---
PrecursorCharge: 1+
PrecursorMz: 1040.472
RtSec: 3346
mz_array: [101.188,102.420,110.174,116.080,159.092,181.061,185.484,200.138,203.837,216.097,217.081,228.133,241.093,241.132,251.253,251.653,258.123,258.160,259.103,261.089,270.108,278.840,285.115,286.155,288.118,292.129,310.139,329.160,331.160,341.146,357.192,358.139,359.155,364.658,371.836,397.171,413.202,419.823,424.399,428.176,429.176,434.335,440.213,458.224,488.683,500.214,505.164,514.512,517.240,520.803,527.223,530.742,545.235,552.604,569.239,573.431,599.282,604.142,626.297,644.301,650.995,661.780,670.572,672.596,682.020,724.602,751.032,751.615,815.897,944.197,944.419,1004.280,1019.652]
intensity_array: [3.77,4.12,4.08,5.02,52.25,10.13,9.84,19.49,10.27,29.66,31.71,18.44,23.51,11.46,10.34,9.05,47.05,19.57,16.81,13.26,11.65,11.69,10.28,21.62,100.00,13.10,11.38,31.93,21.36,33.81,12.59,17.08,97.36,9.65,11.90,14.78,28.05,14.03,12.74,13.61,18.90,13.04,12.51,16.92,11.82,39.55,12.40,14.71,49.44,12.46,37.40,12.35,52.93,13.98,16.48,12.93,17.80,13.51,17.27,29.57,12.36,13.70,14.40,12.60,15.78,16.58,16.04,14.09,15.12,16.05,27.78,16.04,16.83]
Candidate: SEAAWVSQY
Posterior probability: 99%
Intensity explained: 41%
Cleavages seen: 6 of 8
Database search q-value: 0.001
Observed mass: 1039.465 Da
Residues the ladder does not order: S1-E2, Q8-Y9
What each peak is: 159.092 Imm-W | 217.081 b2 | 288.118 b3 | 292.129 y2-H2O | 310.139 y2 | 329.160 int AAW | 331.160 a4 | 341.146 b4-H2O | 357.192 int AWV | 359.155 b4 | 397.171 y3 | 517.240 a5 | 527.223 b5-H2O | 545.235 b5 | 626.297 b6-H2O | 644.301 b6

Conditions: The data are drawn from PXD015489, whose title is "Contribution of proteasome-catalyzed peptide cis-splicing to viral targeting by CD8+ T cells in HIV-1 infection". The material is from Homo sapiens. Digestion protocol: none (no protease). The spectra were recorded on Orbitrap Fusion Lumos.